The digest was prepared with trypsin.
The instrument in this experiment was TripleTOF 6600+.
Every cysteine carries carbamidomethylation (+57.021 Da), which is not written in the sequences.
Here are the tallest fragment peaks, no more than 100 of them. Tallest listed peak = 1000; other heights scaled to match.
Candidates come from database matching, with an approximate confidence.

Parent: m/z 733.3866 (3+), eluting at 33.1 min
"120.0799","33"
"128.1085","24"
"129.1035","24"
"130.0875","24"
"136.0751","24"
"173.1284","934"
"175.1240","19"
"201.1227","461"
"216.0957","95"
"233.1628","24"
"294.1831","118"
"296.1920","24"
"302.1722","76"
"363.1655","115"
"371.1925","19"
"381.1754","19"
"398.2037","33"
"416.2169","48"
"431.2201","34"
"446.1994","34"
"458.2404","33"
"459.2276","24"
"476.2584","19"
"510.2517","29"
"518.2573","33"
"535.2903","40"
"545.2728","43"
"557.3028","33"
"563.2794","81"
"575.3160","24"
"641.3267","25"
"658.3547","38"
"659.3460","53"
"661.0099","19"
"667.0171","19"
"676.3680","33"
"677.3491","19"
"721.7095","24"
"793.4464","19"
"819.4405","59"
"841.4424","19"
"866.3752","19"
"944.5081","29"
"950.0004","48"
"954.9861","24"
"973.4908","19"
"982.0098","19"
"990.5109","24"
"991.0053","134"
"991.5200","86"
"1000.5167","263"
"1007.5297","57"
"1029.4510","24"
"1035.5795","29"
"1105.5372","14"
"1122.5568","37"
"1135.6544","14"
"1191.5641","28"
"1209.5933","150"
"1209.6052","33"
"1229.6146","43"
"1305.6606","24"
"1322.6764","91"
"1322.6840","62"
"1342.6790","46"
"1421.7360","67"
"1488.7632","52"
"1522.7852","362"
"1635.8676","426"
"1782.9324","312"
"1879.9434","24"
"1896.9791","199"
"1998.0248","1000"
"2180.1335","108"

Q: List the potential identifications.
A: TVTNFLTVLSDNNRLSEFK
Estimated probability: 0.99

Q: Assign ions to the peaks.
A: {"120.08": "imm F", "129.10": "y1-H2O", "130.09": "y1-NH3", "173.13": "a2", "201.12": "b2", "216.10": "int TN", "294.18": "y2", "302.17": "b3", "363.17": "int TNF", "398.20": "b4-H2O", "416.22": "b4", "510.25": "y4", "535.29": "a5", "545.27": "b5-H2O", "563.28": "b5", "658.35": "b6-H2O", "659.35": "b6-NH3", "676.37": "b6", "990.51": "y8-NH3", "991.01": "y17-NH3²⁺", "1007.53": "y8", "1105.54": "y9-NH3", "1122.56": "y9", "1191.56": "y10-H2O", "1209.59": "y10", "1305.66": "b12", "1322.68": "y11", "1421.74": "y12", "1522.79": "y13", "1635.87": "y14", "1782.93": "y15", "1879.94": "y16-NH3", "1896.98": "y16", "1998.02": "y17"}

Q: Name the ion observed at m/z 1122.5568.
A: Assignment for m/z 1122.5568: y9, i.e. the last 9 residues (DNNRLSEFK), charge 1+.